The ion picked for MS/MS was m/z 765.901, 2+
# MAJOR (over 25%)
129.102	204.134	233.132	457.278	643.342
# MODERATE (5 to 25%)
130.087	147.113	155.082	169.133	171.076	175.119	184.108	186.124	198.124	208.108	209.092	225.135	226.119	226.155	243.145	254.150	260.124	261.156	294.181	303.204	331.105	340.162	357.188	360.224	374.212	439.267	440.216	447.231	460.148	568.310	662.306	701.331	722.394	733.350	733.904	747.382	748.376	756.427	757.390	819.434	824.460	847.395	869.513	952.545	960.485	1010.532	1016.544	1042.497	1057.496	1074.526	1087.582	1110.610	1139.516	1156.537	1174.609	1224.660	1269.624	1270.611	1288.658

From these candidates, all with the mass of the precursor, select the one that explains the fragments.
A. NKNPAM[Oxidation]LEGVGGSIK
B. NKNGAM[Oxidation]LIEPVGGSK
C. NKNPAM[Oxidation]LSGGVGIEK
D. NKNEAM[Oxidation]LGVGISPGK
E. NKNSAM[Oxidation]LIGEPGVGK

Choice E, NKNSAM[Oxidation]LIGEPGVGK. Matching the b and y ions to the spectrum gives 5 for A, 5 for B, 5 for C, 6 for D and 15 for E.

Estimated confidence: near certain, 99%
Ions assigned:
* 457.278 = y5
* 129.102 = y1-H2O
* 643.342 = y7
* 204.134 = y2
* 226.119 = b2-NH3
* 1074.526 = b10
* 756.427 = y8
* 147.113 = y1
* 243.145 = b2
* 1110.610 = y12-CH4SO
* 1288.658 = y13
* 303.204 = y3
* 733.904 = parent-CH4SO++
* 374.212 = internal M[Oxidation]LI
* 1010.532 = b10-CH4SO
* 952.545 = y10-CH4SO
* 1016.544 = y10
* 186.124 = y2-H2O
* 254.150 = internal PGV
* 357.188 = b3
* 869.513 = y9
* 360.224 = y4
* 1224.660 = y13-CH4SO
* 155.082 = internal PG
* 1174.609 = y12
* 225.135 = b2-H2O
* 340.162 = b3-NH3
* 1087.582 = y11
* 824.460 = b8-CH4SO
* 130.087 = y1-NH3
* 757.390 = parent-NH3++
* 1057.496 = b10-NH3
* 568.310 = y6-H2O